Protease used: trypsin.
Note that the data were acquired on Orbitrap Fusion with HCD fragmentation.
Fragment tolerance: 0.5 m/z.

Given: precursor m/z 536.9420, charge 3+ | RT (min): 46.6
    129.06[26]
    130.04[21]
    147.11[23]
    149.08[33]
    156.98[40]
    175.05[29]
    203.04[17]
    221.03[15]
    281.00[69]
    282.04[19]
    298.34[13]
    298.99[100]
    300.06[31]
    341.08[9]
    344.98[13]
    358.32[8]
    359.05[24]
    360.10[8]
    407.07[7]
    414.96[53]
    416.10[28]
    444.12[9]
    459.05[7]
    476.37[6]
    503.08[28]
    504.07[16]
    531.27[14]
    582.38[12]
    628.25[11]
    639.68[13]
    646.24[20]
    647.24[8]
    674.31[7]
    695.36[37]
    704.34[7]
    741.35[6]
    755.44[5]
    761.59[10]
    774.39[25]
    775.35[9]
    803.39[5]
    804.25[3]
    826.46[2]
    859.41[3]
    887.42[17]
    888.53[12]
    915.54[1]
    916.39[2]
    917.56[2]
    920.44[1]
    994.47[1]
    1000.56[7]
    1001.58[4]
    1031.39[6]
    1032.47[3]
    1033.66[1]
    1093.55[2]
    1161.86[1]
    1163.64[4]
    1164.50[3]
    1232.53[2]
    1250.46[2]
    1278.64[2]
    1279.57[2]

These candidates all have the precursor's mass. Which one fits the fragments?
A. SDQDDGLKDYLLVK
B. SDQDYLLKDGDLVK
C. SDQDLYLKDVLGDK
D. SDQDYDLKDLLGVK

Option B: SDQDYLLKDGDLVK.

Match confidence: 0.99
Marked peaks: y1 at 147.11, y5 at 531.27, y6 at 646.24, y7 at 774.39, y8 at 887.42, y8++ at 444.12, y9 at 1000.56, y10 at 1163.64, y10++ at 582.38, y11 at 1278.64, y11++ at 639.68, y13++ at 761.59, b2 at 203.04, b11 at 1250.46, y1-H2O at 129.06, y6-H2O at 628.25, a2 at 175.05, y12-H2O++ or y12-NH3++ at 695.36, y6 isotope at 647.24, y7 isotope at 775.35, y8 isotope at 888.53, y9 isotope at 1001.58, y10 isotope at 1164.50, y11 isotope at 1279.57